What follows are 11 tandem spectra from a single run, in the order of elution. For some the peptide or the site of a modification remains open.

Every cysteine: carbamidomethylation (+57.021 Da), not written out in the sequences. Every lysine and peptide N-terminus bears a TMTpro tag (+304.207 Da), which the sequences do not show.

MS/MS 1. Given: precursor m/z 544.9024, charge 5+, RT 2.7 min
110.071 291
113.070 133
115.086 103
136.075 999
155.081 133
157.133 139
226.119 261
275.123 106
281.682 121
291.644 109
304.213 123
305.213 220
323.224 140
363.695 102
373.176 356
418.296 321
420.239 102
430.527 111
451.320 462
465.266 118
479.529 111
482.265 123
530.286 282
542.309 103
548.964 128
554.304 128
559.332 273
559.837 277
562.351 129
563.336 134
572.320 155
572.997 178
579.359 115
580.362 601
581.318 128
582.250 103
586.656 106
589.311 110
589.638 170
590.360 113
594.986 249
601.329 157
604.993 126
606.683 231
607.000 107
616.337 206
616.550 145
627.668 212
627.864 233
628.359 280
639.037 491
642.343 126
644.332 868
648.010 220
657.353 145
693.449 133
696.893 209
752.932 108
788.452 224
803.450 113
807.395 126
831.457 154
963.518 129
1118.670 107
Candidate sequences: unassigned

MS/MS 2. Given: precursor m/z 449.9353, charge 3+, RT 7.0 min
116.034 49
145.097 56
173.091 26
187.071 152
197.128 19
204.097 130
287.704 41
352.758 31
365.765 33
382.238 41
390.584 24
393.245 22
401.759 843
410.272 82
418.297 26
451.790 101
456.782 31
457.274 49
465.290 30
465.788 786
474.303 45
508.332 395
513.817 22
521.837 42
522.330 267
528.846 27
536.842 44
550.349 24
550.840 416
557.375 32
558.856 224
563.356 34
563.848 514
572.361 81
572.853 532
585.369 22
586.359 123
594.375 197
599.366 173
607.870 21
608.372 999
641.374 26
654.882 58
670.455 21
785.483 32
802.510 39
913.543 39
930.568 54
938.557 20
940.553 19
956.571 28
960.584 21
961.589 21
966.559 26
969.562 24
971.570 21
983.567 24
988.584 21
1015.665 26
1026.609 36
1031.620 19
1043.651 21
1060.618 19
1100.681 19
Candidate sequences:
1) LRLDQLTAN - 99%
Molecular formula: C52[13C]7H103N15[15N]2O18; Calculated mass: 1346.7843 Da; Backbone bonds with an ion: 7 of 8; Taxon: Homo sapiens; Cleavage: one end was not made by the enzyme
Peak annotations:
  608.372 b8++
  401.759 b4++
  465.788 b5++
  572.853 b7++
  563.848 b7-H2O++
  522.330 b6++
  599.366 b8-H2O++
  187.071 y2-NH3
  204.097 y2
  145.097 int. TA-CO
  930.568 b5
  116.034 y1-NH3
  457.274 b5-NH3++
  287.704 b2++
  913.543 b5-NH3
  802.510 b4
  557.375 b2-NH3
  785.483 b4-NH3
  456.782 b5-H2O++
  418.297 b1
  173.091 int. TA
  393.245 b4-NH3++
  513.817 b6-NH3++
  1043.651 b6
  670.455 b3-NH3

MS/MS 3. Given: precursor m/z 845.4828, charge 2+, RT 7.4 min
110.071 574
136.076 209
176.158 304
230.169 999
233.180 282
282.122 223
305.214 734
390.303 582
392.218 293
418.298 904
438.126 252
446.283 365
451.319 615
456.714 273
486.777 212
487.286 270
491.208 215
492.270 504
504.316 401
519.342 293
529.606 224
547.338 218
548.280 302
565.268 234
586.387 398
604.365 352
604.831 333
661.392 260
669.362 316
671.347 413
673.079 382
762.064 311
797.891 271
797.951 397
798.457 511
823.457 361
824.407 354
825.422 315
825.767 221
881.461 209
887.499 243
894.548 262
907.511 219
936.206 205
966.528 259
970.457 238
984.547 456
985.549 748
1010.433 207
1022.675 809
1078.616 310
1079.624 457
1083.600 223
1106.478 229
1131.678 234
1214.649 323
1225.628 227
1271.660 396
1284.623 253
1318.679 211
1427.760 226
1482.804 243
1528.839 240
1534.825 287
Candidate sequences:
1) LEGTPYLCK at M+1 - 99%
Molecular formula: C64[13C]14H127N13[15N]4O21S; Calculated mass: 1687.9464 Da; Backbone bonds with an ion: 7 of 8; Taxon: Homo sapiens
Peak annotations:
  418.298 b1
  985.549 y5 isotope
  305.214 tag ion
  451.319 y1
  390.303 a1
  1079.624 b7 isotope
  984.547 y5
  1271.660 y8
  604.365 b3
  1078.616 b7
  519.342 a2
  887.499 y4
  547.338 b2
  136.076 imm Y

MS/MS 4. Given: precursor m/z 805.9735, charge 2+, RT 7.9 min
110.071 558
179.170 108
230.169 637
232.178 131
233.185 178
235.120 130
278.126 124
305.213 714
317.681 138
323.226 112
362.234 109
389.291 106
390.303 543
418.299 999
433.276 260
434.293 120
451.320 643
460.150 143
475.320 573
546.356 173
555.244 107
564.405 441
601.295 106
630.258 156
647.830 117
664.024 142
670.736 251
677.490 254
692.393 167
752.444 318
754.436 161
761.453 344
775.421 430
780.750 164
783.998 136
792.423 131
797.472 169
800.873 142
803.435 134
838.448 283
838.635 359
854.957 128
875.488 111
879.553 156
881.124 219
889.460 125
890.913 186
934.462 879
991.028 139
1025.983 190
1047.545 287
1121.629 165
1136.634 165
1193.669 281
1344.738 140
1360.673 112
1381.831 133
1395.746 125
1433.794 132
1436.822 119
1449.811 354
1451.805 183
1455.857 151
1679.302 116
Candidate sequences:
1) LGPCSDILK - 99%
Molecular formula: C59[13C]14H125N13[15N]4O20S; Calculated mass: 1609.9359 Da; Backbone bonds with an ion: 6 of 8; Taxon: Homo sapiens; Cleavage: one end was not made by the enzyme
Peak annotations:
  418.299 b1
  934.462 b6
  305.213 tag ion
  451.320 y1
  475.320 b2
  390.303 a1
  564.405 y2
  1047.545 b7
  677.490 y3
  1136.634 y7
  879.553 y5
  460.150 int. PCSD
  434.293 y1-NH3

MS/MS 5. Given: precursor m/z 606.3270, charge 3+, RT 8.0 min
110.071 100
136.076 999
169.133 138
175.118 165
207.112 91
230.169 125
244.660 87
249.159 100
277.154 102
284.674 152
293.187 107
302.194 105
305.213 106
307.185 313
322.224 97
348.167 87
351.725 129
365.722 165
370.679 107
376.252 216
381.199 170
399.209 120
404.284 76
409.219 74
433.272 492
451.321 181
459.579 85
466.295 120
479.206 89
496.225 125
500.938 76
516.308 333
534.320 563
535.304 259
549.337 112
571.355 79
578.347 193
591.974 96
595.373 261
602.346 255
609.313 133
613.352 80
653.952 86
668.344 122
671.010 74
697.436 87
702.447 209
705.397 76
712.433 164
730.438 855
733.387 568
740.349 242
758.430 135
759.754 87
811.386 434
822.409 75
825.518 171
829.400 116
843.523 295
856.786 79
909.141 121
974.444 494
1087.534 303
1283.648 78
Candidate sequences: no peptide assigned

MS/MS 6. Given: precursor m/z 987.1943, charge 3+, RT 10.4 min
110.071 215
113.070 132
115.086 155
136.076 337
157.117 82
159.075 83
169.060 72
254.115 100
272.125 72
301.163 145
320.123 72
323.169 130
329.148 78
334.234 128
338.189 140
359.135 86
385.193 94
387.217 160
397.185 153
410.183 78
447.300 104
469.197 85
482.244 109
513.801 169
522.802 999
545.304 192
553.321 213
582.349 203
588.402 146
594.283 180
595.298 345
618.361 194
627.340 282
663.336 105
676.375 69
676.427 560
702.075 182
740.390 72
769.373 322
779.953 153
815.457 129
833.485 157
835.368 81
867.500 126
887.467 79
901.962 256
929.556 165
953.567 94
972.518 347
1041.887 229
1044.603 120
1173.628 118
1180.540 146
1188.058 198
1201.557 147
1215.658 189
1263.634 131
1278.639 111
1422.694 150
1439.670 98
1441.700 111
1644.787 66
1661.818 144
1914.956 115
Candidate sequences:
1) AAGGGGPLYGDGYGFRLPPSSPQK at M+2 - 45%
Peak annotations:
  522.802 y7++
  676.427 y3
  136.076 imm Y
  594.283 int. PPSSPQ
  513.801 y7-H2O++
  1422.694 b13-H2O
  867.500 b8-H2O
  1044.603 y7
  254.115 int. PSS-H2O
  272.125 int. PSS
  1644.787 b15

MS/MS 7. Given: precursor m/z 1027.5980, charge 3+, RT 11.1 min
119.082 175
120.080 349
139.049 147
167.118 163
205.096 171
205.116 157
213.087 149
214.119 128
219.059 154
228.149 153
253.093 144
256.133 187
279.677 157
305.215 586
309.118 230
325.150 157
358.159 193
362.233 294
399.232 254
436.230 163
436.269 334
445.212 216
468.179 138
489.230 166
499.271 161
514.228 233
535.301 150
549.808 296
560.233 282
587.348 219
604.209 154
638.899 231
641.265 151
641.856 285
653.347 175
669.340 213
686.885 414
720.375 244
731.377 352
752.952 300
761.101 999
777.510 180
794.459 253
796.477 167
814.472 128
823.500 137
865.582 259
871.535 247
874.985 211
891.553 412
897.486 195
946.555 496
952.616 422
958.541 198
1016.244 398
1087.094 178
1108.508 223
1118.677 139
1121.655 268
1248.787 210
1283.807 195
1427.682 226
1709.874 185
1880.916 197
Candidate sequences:
1) KQSPINIDEDLTQVNVNLK - 75%
Peak annotations:
  305.215 tag ion
  952.616 b3
  891.553 y5
  752.952 b8++
  865.582 b2
  638.899 b6++
  874.985 b10++
  777.510 y4
  1087.094 b14-NH3++
  1118.677 y7

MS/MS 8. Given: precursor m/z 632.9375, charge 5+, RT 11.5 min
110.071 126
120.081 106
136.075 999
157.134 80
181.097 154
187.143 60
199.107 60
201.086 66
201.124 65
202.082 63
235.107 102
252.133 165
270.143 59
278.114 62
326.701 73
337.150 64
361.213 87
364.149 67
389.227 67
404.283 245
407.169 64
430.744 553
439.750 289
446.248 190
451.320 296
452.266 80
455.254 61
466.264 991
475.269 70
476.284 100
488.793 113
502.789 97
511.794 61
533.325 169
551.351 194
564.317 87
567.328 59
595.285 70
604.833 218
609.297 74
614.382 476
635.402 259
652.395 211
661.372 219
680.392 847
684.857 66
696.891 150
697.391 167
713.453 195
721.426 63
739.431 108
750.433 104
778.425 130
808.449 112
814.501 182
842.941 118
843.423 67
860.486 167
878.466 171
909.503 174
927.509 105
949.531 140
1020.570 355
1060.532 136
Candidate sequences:
1) VFTSSTISGGYAEYALAADHTVYK at M+1 - 99%
Molecular formula: C132[13C]14H221N29[15N]4O44; Calculated mass: 3158.6421 Da; Backbone bonds with an ion: 17 of 23; Taxon: Homo sapiens
Peak annotations:
  136.075 imm Y
  614.382 y2
  451.320 y1
  404.283 b1
  661.372 y9++
  604.833 y8++
  652.395 b3
  713.453 y3
  551.351 b2
  814.501 y4
  909.503 b6-H2O
  878.466 y13++
  697.391 y10++ isotope
  696.891 y10++
  1060.532 y17++
  778.425 y11++
  110.071 imm H
  842.941 y12++
  808.449 b5-H2O
  739.431 b4
  120.081 imm F
  927.509 b6
  235.107 int. YA
  476.284 y5++
  364.149 int. YAE
  201.086 int. AE
  201.124 int. IS
  721.426 b4-H2O
  202.082 int. SGG
  278.114 int. GGY

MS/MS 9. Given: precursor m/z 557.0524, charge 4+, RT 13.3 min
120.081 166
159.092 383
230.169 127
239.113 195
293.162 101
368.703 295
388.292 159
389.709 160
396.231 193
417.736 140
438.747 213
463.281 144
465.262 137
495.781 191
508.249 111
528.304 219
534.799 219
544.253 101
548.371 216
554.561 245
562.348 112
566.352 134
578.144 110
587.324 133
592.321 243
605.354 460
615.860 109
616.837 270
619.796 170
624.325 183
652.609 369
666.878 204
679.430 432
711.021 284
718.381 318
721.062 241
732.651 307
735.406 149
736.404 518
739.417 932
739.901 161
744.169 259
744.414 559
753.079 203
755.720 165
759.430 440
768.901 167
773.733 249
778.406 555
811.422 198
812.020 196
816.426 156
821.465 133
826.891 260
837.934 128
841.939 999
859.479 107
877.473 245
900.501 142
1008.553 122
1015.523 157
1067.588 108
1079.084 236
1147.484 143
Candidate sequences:
1) ASEWVQQVSGLMD[Dehydrated]GK - 40%
Peak annotations:
  778.406 b4
  736.404 y4
  605.354 y3
  159.092 imm W
  718.381 y4-H2O
  368.703 y4++
  877.473 b5
  592.321 b3
  463.281 b2
  859.479 b5-H2O

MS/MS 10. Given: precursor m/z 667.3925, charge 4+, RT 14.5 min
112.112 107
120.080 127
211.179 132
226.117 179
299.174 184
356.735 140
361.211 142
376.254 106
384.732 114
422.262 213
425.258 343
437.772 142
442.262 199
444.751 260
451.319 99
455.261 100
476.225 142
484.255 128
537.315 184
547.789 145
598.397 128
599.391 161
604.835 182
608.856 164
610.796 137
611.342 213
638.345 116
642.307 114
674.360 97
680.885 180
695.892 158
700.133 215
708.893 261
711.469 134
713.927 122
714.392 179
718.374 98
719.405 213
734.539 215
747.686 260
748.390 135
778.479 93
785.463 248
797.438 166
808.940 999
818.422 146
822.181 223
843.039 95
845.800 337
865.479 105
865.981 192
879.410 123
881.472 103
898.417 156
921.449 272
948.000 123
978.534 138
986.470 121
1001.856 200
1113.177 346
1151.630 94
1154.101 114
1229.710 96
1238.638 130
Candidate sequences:
1) RELGLAESDIIDIPQLFK at M+1 - 90%
Molecular formula: C109[13C]14H203N25[15N]4O35; Calculated mass: 2664.5347 Da; Backbone bonds with an ion: 6 of 17; Taxon: Homo sapiens
Peak annotations:
  808.940 b12++
  865.981 b13++ isotope
  537.315 b7++
  711.469 y3
  120.080 imm F
  638.345 b9++
  865.479 b13++
  451.319 y1

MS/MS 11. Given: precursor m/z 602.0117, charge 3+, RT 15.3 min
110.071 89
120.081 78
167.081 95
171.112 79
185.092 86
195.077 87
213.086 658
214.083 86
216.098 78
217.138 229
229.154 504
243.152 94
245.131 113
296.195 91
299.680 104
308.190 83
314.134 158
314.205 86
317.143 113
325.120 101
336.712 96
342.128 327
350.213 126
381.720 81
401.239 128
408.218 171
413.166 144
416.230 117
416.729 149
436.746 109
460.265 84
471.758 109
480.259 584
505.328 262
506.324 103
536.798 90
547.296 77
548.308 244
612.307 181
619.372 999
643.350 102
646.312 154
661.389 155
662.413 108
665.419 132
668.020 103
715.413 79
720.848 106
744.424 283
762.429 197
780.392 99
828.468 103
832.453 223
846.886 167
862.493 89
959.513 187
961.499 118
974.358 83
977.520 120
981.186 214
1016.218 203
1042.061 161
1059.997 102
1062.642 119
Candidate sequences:
1) QDLTQSLIMIQPI - 75%
Peak annotations:
  229.154 y2
  744.424 b4-H2O
  548.308 b2
  762.429 b4
  959.513 b6-H2O
  661.389 b3
  977.520 b6

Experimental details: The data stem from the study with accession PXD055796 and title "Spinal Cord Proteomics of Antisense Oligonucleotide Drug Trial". This one is from Homo sapiens. Post-mortem spinal cord tissue from C9orf72 ALS patients treated with the antisense oligonucleotide BIIB078, untreated C9orf72 ALS cases and controls was profiled by global proteomics to assess target engagement and proteome changes. Samples were TMT-multiplexed in two batches, each fractionated offline by high-pH reversed-phase chromatography. The sample: run type: fraction series; material: spinal cord tissue; extract: high-pH reversed-phase peptide fraction; fraction: 05. Cleaved with trypsin. Tandem mass spectra were obtained on Orbitrap Astral by means of HCD fragmentation.